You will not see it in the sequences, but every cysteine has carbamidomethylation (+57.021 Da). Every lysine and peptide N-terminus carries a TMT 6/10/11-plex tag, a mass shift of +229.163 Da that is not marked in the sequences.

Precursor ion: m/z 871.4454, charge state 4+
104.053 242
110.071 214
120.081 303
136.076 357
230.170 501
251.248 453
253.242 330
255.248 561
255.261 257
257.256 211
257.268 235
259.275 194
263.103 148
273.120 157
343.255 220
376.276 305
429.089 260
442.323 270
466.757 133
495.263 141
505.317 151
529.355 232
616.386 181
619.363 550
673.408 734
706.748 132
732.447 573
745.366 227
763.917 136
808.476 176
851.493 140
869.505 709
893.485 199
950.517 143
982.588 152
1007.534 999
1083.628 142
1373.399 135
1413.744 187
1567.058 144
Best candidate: IVSSGYGGGMGGGFDLSNALDQSTIHLNEK (prob. 99%)
Formula: C145[13C]8H242N38[15N]2O50S
Mass error: -0.8 ppm
Intensity explained: 69%
Bonds covered: 17 of 29
Measured neutral mass: 3481.752 Da
Stretches of unproven order: Y6-G7, M10-A19, D21-S23
Ion assignments: 376.28: y1; 505.32: y2; 619.36: y3; 732.45: y4; 869.51: y5; 982.59: y6; 1083.63: y7; 1413.74: y10; 763.92: y11 2+; 343.26: b1; 442.32: b2; 529.36: b3; 616.39: b4; 673.41: b5; 893.49: b7; 950.52: b8; 1007.53: b9; 851.49: y5-H2O; 263.10: int. FD; 273.12: int. SNA; 104.05: imm M; 110.07: imm H; 120.08: imm F; 136.08: imm Y; 230.17: intact tag

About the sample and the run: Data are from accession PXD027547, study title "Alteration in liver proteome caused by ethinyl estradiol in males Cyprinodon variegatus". This one is from Cyprinodon variegatus. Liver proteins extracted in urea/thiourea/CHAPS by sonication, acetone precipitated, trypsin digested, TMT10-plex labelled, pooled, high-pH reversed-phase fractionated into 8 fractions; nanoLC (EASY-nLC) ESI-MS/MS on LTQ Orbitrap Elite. Digest: trypsin. Measurements were performed with LTQ Orbitrap Elite as the instrument.